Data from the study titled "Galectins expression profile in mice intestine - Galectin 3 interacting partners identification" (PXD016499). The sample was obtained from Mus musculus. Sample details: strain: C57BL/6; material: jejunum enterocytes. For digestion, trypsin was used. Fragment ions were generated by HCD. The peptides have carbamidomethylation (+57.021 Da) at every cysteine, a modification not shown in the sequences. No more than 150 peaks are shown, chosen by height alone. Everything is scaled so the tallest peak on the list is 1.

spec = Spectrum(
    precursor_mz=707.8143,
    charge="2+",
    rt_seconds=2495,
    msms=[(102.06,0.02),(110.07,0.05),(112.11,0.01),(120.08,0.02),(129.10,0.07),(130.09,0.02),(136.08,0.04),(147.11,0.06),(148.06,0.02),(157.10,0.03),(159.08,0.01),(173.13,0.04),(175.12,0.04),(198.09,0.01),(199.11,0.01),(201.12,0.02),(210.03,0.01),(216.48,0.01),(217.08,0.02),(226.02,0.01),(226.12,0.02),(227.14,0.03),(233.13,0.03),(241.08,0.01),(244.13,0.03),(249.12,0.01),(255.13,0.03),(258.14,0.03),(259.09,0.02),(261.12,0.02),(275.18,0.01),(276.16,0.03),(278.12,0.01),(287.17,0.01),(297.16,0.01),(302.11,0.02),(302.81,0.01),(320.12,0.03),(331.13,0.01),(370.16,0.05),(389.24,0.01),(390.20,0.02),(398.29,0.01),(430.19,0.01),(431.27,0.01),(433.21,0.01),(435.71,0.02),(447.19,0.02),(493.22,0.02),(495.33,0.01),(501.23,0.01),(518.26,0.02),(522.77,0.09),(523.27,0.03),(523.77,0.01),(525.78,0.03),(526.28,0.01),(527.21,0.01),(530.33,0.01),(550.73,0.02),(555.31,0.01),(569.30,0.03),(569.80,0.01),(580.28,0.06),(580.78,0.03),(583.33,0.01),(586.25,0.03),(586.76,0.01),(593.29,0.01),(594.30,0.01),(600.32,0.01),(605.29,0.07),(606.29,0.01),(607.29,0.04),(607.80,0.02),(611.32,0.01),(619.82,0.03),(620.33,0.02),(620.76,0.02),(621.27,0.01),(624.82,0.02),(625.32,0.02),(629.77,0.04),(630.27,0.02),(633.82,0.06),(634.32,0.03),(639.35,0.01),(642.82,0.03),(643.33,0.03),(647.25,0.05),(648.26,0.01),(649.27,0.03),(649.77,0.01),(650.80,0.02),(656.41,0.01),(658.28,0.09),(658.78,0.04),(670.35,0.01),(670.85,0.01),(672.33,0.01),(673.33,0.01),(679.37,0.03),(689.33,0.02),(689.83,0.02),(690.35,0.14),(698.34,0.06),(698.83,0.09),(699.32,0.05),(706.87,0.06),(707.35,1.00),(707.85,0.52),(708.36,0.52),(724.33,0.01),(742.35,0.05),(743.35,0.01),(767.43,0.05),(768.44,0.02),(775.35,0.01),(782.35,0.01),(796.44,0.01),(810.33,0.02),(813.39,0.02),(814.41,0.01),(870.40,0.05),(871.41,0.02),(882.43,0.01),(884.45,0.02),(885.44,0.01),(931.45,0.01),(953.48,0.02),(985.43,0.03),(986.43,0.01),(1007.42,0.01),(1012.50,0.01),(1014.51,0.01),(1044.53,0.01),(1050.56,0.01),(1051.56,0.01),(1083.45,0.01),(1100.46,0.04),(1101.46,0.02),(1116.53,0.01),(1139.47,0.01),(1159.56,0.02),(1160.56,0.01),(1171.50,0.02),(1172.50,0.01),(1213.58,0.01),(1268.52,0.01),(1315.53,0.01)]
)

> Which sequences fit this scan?
VGSADDGAHSQNEK, very strong, 99%

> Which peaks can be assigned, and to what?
[(102.06, "immonium E"), (110.07, "immonium H"), (129.10, "a2"), (130.09, "y1-NH3"), (147.11, "y1"), (157.10, "b2"), (226.12, "b3-H2O"), (244.13, "b3"), (258.14, "y2-H2O"), (276.16, "y2"), (297.16, "b4-H2O"), (331.13, "internal-GSAD"), (390.20, "y3"), (430.19, "b5"), (435.71, "y8^2+"), (493.22, "y9^2+"), (501.23, "y4-NH3"), (518.26, "y4"), (527.21, "b6-H2O"), (550.73, "y10^2+"), (586.25, "y11^2+"), (586.76, "y11^2+ isotope"), (605.29, "y5"), (606.29, "y5 isotope"), (620.76, "y12-H2O^2+"), (629.77, "y12^2+"), (630.27, "y12^2+ isotope"), (649.27, "y13-H2O^2+"), (649.77, "y13-H2O^2+ isotope"), (658.28, "y13^2+"), (658.78, "y13^2+ isotope"), (742.35, "y6"), (743.35, "y6 isotope"), (782.35, "a9"), (810.33, "b9"), (813.39, "y7"), (870.40, "y8"), (871.41, "y8 isotope"), (985.43, "y9"), (986.43, "y9 isotope"), (1007.42, "b11-H2O"), (1100.46, "y10"), (1101.46, "y10 isotope"), (1139.47, "b12"), (1171.50, "y11"), (1172.50, "y11 isotope"), (1268.52, "b13")]

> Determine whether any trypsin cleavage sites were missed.
No, none.

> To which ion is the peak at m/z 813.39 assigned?
The signal at m/z 813.39 corresponds to y7, namely the last 7 residues (AHSQNEK), charge 1+.

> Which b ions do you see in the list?
b2, b3, b5, b9, b12 and b13.